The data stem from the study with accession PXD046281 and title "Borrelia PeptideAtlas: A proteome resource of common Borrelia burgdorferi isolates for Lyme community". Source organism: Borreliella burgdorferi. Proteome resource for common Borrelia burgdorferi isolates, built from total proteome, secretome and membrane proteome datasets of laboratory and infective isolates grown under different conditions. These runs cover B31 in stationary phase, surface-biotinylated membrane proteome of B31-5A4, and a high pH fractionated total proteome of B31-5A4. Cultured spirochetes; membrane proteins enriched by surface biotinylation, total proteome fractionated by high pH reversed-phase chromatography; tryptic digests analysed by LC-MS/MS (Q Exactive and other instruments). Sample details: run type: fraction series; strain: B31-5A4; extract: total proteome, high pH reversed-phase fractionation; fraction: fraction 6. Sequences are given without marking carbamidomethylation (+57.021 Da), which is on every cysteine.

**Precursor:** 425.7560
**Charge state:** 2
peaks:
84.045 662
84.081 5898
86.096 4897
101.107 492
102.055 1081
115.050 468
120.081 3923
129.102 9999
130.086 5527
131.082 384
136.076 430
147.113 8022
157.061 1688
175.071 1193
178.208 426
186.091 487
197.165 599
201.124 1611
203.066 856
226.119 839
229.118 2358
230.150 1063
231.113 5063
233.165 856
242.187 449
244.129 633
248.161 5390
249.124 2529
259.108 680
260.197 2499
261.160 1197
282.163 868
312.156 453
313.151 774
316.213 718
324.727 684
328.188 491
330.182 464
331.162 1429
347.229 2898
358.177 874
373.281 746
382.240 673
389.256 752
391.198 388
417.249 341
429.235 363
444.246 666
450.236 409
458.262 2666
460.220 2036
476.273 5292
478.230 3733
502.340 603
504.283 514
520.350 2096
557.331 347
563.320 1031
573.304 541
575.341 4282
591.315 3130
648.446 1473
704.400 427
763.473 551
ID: SN[Deamidated]KFIIK
P(correct): 99%
Modifications: deamidation on N2
Elemental formula: C40H67N9O11
Mass error: +1.7 ppm
Stretches of unproven order: none
Fragment ions: 129.102 -> y1-H2O; 147.113 -> y1; 84.081 -> imm(K-NH3); 130.086 -> y1-NH3; 86.096 -> imm(L/I); 120.081 -> imm(F); 478.230 -> b4; 591.315 -> b5; 260.197 -> y2; 520.350 -> y4; 460.220 -> b4-H2O; 648.446 -> y5; 331.162 -> b3; 261.160 -> internal FI; 175.071 -> a2; 563.320 -> a5; 203.066 -> b2; 233.165 -> internal FI-CO; 313.151 -> b3-H2O; 389.256 -> internal KFI; 373.281 -> y3; 316.213 -> y5-NH3(2+); 324.727 -> y5(2+); 382.240 -> y6(2+); 244.129 -> internal N[Deamidated]K; 502.340 -> y4-H2O; 763.473 -> y6; 573.304 -> b5-H2O; 504.283 -> internal N[Deamidated]KFI; 101.107 -> imm(K); 242.187 -> y2-H2O; 704.400 -> b6; 450.236 -> a4; 391.198 -> internal N[Deamidated]KF